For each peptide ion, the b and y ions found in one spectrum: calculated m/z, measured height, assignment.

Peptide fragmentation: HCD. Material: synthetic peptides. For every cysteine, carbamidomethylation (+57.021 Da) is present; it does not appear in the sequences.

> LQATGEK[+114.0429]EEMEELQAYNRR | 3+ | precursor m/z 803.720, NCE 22
242.150[2400] <b2>
313.187[800] <b3>
414.235[300] <b4>
460.757[200] <y7^2+>
600.299[100] <b6>
655.320[200] <y10^2+>
719.841[200] <y11^2+>
784.362[400] <y12^2+>
842.437[100] <b7>
905.431[800] <y13^2+>
969.952[500] <y14^2+>
998.463[3100] <y15^2+>
1048.987[3999] <y16^2+>
1084.505[9999] <y17^2+>
1148.535[200] <y18^2+>

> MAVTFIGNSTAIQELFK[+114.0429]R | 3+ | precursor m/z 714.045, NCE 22
175.119[800] <y1>
203.085[6498] <b2>
302.153[4199] <b3>
403.201[2199] <b4>
417.257[600] <y2>
467.759[500] <y6^2+>
524.301[500] <y7^2+>
550.269[1600] <b5>
559.819[200] <y8^2+>
564.325[1600] <y3>
610.343[200] <y9^2+>
653.859[400] <y10^2+>
663.353[1600] <b6>
677.409[1100] <y4>
710.881[1300] <y11^2+>
720.375[300] <b7>
739.392[7997] <y12^2+>
795.934[7499] <y13^2+>
806.452[1400] <y5>
869.468[6298] <y14^2+>
919.992[9999] <y15^2+>
934.510[1500] <y6>
969.526[4399] <y16^2+>
1005.044[1400] <y17^2+>
1047.595[500] <y7>
1093.535[400] <b11>
1118.632[300] <y8>
1206.619[200] <b12>
1219.679[100] <y9>
1306.711[100] <y10>
1477.776[200] <y12>

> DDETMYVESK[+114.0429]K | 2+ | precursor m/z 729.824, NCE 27
147.113[1000] <y1>
231.061[1800] <b2>
360.104[2600] <b3>
389.251[900] <y2>
461.151[4099] <b4>
476.283[2199] <y3>
592.192[1400] <b5>
605.325[4199] <y4>
704.394[5000] <y5>
755.255[1400] <b6>
867.457[9999] <y6>
998.498[6098] <y7>
1099.545[4099] <y8>

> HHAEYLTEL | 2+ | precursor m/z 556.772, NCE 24
132.102[2300] <y1>
261.145[2300] <y2>
275.125[1100] <b2>
319.638[300] <b5^2+>
346.162[300] <b3>
362.192[3401] <y3>
376.180[1800] <b6^2+>
426.704[4099] <b7^2+>
475.205[1300] <b4>
475.276[400] <y4>
491.225[3999] <b8^2+>
638.268[3200] <b5>
751.352[9999] <b6>
852.400[6899] <b7>
981.442[4899] <b8>

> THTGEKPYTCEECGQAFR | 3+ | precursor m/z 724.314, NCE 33
175.119[1300] <y1>
239.114[9999] <b2>
340.162[1500] <b3>
393.224[1300] <y3>
526.226[600] <b5>
578.305[3401] <y5>
738.335[4599] <y6>
759.311[1500] <y12^2+>
823.359[1000] <y13^2+>
867.378[3701] <y7>
916.391[1000] <y15^2+>
966.914[3100] <y16^2+>
996.420[2300] <y8>
1156.451[2900] <y9>
1257.499[2800] <y10>
1517.615[6401] <y12>

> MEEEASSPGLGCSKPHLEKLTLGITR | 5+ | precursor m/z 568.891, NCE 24
175.119[256] <y1>
261.090[2051] <b2>
276.167[128] <y2>
390.133[384] <b3>
446.272[897] <y4>
459.945[256] <y12^3+>
519.176[641] <b4>
559.356[513] <y5>
572.358[256] <y10^2+>
584.998[1025] <y15^3+>
590.213[1025] <b5>
604.005[6537] <y16^3+>
641.700[1153] <y17^3+>
660.404[641] <y6>
660.707[4101] <y18^3+>
677.245[641] <b6>
689.414[384] <y12^2+>
693.058[9999] <y19^3+>
722.068[1153] <y20^3+>
751.079[897] <y21^3+>
764.277[513] <b7>
773.488[256] <y7>
774.758[1153] <y22^3+>
817.772[256] <y23^3+>
905.504[384] <y16^2+>
918.351[513] <b9>

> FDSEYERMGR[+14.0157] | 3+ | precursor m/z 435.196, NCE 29
189.135[1000] <y1>
246.156[200] <y2>
263.103[600] <b2>
267.152[700] <y4^2+>
377.197[300] <y3>
413.205[1400] <y6^2+>
477.727[500] <y7^2+>
521.243[9999] <y8^2+>
578.756[8998] <y9^2+>

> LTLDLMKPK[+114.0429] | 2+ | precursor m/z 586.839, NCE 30
215.139[5097] <b2>
261.156[2700] <y1>
358.208[9999] <y2>
443.250[2199] <b4>
479.773[600] <y7^2+>
486.303[3999] <y3>
617.344[4299] <y4>
730.428[4299] <y5>
845.455[7797] <y6>
958.539[5898] <y7>
1059.587[1300] <y8>

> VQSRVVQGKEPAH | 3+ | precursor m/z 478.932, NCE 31
156.077[9999] <y1>
227.114[500] <y2>
228.134[1000] <b2>
285.672[400] <b5^2+>
324.167[1999] <y3>
453.209[600] <y4>
556.315[700] <b10^2+>
560.815[300] <y10^2+>
570.336[1400] <b5>
604.331[5097] <y11^2+>
604.841[3000] <b11^2+>
638.326[1400] <y6>
640.359[1400] <b12^2+>
668.360[3300] <y12^2+>
669.404[1400] <b6>
797.463[800] <b7>
854.484[400] <b8>